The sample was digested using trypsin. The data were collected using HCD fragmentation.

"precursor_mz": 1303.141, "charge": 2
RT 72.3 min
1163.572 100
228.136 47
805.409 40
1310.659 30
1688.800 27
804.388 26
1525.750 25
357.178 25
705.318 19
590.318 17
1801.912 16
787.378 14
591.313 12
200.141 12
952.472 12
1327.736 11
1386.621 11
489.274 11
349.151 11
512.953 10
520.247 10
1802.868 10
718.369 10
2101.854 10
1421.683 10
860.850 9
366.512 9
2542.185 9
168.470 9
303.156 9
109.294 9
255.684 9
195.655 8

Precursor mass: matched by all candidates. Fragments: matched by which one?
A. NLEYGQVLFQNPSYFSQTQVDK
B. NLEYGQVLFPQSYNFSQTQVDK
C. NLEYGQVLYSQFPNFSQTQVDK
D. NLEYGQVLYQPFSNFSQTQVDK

C = NLEYGQVLYSQFPNFSQTQVDK.

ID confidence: very high, 99%
Fragment annotation: 200.14 (a2+), 228.14 (b2+), 349.15 (YGQ internal), 357.18 (b3+), 489.27 (y4+), 520.25 (b4+), 590.32 (y5+), 705.32 (b6+), 718.37 (y6+), 787.38 (b7-NH3+), 804.39 (b7+), 805.41 (y7+), 952.47 (y8+), 1163.57 (y10+), 1310.66 (y11+), 1421.68 (y12-NH3+), 1525.75 (y13+), 1688.80 (y14+), 1801.91 (y15+)